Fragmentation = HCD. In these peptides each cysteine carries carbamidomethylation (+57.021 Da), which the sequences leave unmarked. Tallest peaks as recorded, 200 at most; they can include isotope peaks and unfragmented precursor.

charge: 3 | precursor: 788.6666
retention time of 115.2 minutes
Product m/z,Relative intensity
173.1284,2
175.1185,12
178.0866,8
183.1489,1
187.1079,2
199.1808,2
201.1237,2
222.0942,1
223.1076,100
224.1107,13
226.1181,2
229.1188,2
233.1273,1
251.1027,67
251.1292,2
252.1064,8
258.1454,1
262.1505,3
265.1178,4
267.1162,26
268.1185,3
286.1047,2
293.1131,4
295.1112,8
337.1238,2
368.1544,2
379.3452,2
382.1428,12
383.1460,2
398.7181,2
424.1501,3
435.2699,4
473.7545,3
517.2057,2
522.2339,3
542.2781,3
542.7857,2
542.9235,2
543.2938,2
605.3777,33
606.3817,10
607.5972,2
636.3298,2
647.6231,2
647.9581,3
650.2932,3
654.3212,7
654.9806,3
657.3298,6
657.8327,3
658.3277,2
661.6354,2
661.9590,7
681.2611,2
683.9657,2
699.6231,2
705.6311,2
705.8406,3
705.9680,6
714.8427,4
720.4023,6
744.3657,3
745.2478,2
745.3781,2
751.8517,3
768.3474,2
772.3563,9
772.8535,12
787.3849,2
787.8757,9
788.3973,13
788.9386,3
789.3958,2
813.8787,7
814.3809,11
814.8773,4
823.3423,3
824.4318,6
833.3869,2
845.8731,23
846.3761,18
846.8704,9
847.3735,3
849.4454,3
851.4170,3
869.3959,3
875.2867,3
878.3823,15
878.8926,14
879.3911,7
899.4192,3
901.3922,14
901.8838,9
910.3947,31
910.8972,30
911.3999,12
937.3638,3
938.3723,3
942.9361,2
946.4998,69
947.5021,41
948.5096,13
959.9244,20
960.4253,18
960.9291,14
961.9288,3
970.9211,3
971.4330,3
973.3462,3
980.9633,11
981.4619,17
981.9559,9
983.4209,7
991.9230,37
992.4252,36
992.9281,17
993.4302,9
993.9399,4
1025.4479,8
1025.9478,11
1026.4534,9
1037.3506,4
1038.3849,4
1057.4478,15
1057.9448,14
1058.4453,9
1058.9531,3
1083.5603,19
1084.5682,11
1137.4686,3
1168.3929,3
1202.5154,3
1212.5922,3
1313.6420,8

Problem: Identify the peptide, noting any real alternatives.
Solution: {"SYMYEM[Oxidation]DDTEHPEDGIFIR": "firm, 99%"}

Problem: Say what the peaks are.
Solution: 175.1185 -> y1+ | 223.1076 -> a2+ | 224.1107 -> a2+ isotope | 251.1027 -> b2+ | 252.1064 -> b2+ isotope | 265.1178 -> internal YE-CO | 267.1162 -> internal YM-CO | 268.1185 -> internal YM-CO isotope | 293.1131 -> internal YE | 295.1112 -> internal YM | 368.1544 -> internal TEH | 382.1428 -> b3+ | 383.1460 -> b3+ isotope | 435.2699 -> y3+ | 473.7545 -> y8++ | 542.2781 -> y9++ | 605.3777 -> y5+ | 606.3817 -> y5+ isotope | 657.3298 -> y11++ | 657.8327 -> y11++ isotope | 705.8406 -> y12-H2O++ | 714.8427 -> y12++ | 720.4023 -> y6+ | 772.3563 -> y13++ | 772.8535 -> y13++ isotope | 813.8787 -> y14-CH4SO++ | 814.3809 -> y14-CH4SO++ isotope | 814.8773 -> y14-CH4SO++ 2nd isotope | 845.8731 -> y14++ | 846.3761 -> y14++ isotope | 846.8704 -> y14++ 2nd isotope | 847.3735 -> y14++ 3rd isotope | 849.4454 -> y7+ | 901.3922 -> y15-H2O++ | 910.3947 -> y15++ | 910.8972 -> y15++ isotope | 911.3999 -> y15++ 2nd isotope | 946.4998 -> y8+ | 947.5021 -> y8+ isotope | 948.5096 -> y8+ 2nd isotope | 959.9244 -> y16-CH4SO++ | 960.4253 -> y16-CH4SO++ isotope | 960.9291 -> y16-CH4SO++ 2nd isotope | 983.4209 -> y16-NH3++ | 991.9230 -> y16++ | 992.4252 -> y16++ isotope | 992.9281 -> y16++ 2nd isotope | 993.4302 -> y16++ 3rd isotope | 1025.4479 -> y17-CH4SO++ | 1025.9478 -> y17-CH4SO++ isotope | 1026.4534 -> y17-CH4SO++ 2nd isotope | 1057.4478 -> y17++ | 1057.9448 -> y17++ isotope | 1058.4453 -> y17++ 2nd isotope | 1058.9531 -> y17++ 3rd isotope | 1083.5603 -> y9+ | 1084.5682 -> y9+ isotope | 1212.5922 -> y10+ | 1313.6420 -> y11+

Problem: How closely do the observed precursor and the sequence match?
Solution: The error is +2.4 ppm relative to the theoretical m/z of 788.6647.

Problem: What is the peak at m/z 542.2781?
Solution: Ion: y9++. m/z: 542.2781. Corresponds to the last 9 residues (HPEDGIFIR), charge 2+.

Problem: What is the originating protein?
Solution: Mitotic checkpoint protein BUB3 (BUB3, O43684), residues 296 to 314.

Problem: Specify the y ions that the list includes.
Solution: y1, y3, y5, y6, y7, y8, y9, y10, y11, y12, y13, y14, y15, y16 and y17.